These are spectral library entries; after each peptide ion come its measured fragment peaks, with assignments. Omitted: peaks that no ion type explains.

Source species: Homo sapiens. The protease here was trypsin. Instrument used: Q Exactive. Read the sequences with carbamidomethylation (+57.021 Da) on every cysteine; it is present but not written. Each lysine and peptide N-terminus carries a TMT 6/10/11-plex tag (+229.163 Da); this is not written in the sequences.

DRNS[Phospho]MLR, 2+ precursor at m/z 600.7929
112.087:1494 <R-NH3 immonium>
157.108:473 <y1-H2O>
158.092:985 <y1-NH3>
175.119:5850 <y1>
230.170:2844 <whole tag>
342.685:747 <b4-H3PO4++>
345.197:1277 <b1>
379.708:950 <y6-H3PO4++>
419.243:457 <y3>
464.751:524 <b6-H3PO4++>
488.264:696 <y4-H3PO4>
551.803:10000 <parent-H3PO4++>
598.312:587 <b3-NH3>
684.359:494 <b4-H3PO4>
928.486:596 <b6-H3PO4>
Confidence in the match: secure

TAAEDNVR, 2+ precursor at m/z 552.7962
112.087:1910 <R-NH3 immonium>
158.092:2620 <y1-NH3>
173.092:634 <int(AE-CO)>
175.119:10000 <y1>
201.087:736 <int(AE)>
230.076:605 <int(DN)>
230.170:5700 <whole tag>
257.160:489 <y2-NH3>
274.187:636 <y2>
303.222:881 <a1>
331.217:1657 <b1>
371.203:1043 <y3-NH3>
388.229:4040 <y3>
402.254:1756 <b2>
473.292:2556 <b3>
503.255:798 <y4>
602.333:1657 <b4>
703.335:544 <y6>
717.359:4042 <b5>
774.372:853 <y7>
831.401:2005 <b6>
Confidence in the match: secure

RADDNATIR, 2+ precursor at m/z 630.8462
112.087:2093 <R-NH3 immonium>
158.092:2695 <y1-NH3>
175.119:10000 <y1>
187.143:2195 <int(TI-CO)>
215.139:1386 <int(TI)>
230.170:9607 <whole tag>
271.176:1995 <y2-NH3>
288.203:936 <y2>
344.184:1612 <b4++>
386.272:1543 <b1>
478.243:2143 <b7-H2O++>
555.309:1834 <b3-NH3>
572.335:3157 <b3>
574.329:5289 <y5>
622.332:4057 <parent-NH3++>
670.336:3946 <b4-NH3>
687.363:2795 <b4>
689.357:3211 <y6>
784.378:2438 <b5-NH3>
801.404:1474 <b5>
855.418:1156 <b6-NH3>
875.418:1771 <y8>
955.477:1741 <b7-H2O>
973.490:1118 <b7>
Confidence in the match: secure